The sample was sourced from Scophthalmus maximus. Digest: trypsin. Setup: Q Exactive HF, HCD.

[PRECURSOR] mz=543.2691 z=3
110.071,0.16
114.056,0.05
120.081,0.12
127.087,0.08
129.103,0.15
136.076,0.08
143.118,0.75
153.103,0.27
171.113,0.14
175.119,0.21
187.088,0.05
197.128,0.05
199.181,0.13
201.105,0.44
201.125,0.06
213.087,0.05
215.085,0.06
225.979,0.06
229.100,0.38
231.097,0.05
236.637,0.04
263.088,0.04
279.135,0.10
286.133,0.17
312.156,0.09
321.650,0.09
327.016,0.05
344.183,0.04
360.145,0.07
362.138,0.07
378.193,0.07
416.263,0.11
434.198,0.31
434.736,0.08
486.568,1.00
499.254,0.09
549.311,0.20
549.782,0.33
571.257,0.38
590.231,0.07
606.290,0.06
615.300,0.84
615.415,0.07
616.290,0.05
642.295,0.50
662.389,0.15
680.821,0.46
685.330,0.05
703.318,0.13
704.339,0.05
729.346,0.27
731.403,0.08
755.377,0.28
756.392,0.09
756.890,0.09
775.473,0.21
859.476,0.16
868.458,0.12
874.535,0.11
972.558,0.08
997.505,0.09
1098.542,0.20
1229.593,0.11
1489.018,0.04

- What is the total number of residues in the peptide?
  15 residues long.

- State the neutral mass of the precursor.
  From (m/z − 1.00728) × 3 we get 1626.785 Da.

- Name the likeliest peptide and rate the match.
  GLPMMTELLAHGSDR
Conf.: 0.99

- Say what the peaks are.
  486.57: y13+++; 615.30: y11++; 143.12: a2+; 642.30: y6+; 680.82: y12++; 201.11: PM-CO internal; 571.26: y5+; 229.10: PM internal; 549.78: y10++; 434.20: y4+; 755.38: y7+; 153.10: b2-H2O+; 729.35: y13++; 175.12: y1+; 1098.54: y10+; 286.13: y5++; 110.07: immonium H; 171.11: b2+; 703.32: PMMTEL internal; 868.46: y8+; 1229.59: y11+; 499.25: y9++; 997.51: y9+; 321.65: y6++; 434.74: y8++; 590.23: PMMTE internal; 362.14: MTE internal; 378.19: y7++; 606.29: y11-H2O++; 213.09: TE-H2O internal; 231.10: TE internal; 263.09: MM internal; 344.18: TEL internal